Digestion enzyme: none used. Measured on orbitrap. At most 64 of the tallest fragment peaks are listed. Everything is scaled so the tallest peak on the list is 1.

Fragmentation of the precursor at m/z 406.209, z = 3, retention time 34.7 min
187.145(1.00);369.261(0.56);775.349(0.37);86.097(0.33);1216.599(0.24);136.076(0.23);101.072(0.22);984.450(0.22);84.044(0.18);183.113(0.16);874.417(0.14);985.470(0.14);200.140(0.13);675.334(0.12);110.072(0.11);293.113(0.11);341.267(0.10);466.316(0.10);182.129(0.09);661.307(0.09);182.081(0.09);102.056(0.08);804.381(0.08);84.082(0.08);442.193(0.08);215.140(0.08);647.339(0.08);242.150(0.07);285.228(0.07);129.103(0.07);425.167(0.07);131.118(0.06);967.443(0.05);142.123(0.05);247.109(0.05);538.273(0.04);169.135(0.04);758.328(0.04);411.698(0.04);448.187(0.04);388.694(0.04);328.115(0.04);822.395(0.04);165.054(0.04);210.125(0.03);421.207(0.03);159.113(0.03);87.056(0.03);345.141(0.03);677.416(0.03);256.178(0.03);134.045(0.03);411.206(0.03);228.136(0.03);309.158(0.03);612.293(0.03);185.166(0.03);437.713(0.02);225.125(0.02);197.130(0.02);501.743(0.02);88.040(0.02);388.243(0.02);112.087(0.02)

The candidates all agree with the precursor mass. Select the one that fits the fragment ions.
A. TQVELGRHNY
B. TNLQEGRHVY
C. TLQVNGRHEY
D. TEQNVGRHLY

Answer: C
Matched b and y ions: 1 for A, 1 for B, 8 for C and 1 for D.

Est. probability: 99%
What each peak is:
- imm(E-H2O), 84.044
- imm(L/I), 86.097
- imm(N), 87.056
- imm(Q), 101.072
- imm(E), 102.056
- imm(H), 110.072
- imm(R-NH3), 112.087
- imm(Y), 136.076
- y1, 182.081
- a2, 187.145
- b2-H2O, 197.130
- internal-QV-CO, 200.140
- b2, 215.140
- internal-QV, 228.136
- internal-LQ, 242.150
- y2-H2O, 293.113
- y7 2+, 437.713
- y3, 448.187
- y8 2+, 501.743
- y5, 661.307
- y6-NH3, 758.328
- y6, 775.349
- y7, 874.417